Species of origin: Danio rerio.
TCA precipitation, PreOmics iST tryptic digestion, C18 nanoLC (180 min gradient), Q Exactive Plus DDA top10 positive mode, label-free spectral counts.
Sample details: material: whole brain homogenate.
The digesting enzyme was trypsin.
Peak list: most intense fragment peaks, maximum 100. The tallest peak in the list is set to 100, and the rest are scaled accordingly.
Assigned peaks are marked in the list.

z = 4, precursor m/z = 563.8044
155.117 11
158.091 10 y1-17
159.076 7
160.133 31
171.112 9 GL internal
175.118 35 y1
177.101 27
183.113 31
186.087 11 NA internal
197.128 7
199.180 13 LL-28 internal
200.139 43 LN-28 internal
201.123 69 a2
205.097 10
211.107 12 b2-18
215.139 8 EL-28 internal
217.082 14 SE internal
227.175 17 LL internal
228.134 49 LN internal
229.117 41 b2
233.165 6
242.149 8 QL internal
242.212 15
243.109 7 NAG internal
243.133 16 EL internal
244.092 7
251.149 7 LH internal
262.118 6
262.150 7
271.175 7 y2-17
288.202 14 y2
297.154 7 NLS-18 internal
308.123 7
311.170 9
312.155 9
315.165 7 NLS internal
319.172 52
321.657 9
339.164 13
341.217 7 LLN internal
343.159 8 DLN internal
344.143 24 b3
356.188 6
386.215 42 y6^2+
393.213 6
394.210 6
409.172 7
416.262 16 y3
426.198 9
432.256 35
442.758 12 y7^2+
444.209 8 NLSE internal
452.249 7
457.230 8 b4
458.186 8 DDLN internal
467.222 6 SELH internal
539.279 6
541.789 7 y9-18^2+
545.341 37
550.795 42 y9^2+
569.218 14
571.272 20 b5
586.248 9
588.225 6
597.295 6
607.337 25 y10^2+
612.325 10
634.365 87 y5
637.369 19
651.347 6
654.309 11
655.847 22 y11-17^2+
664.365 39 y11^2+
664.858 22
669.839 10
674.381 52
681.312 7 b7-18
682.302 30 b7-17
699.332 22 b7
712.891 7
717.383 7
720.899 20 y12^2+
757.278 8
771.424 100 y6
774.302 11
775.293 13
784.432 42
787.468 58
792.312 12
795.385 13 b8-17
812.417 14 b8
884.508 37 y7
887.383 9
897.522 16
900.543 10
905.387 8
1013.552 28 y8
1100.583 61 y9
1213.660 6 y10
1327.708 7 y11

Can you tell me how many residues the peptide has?
Number of residues: 20.

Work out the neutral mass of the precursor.
(m/z − 1.00728) × 4 = 2251.188 Da.

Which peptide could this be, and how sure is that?
IDDLNAGLLNLSELHAFQLR
Assignment confidence: 99%
Likely interfering peptide: GFGTDENAIIELLGSR, charge 3, m/z 564.62; its peaks: b2 205.097, b3 262.118, y2 262.150, y3 319.172, y4 432.256, y5 545.341, y6 674.381, y7 787.468, b8 792.312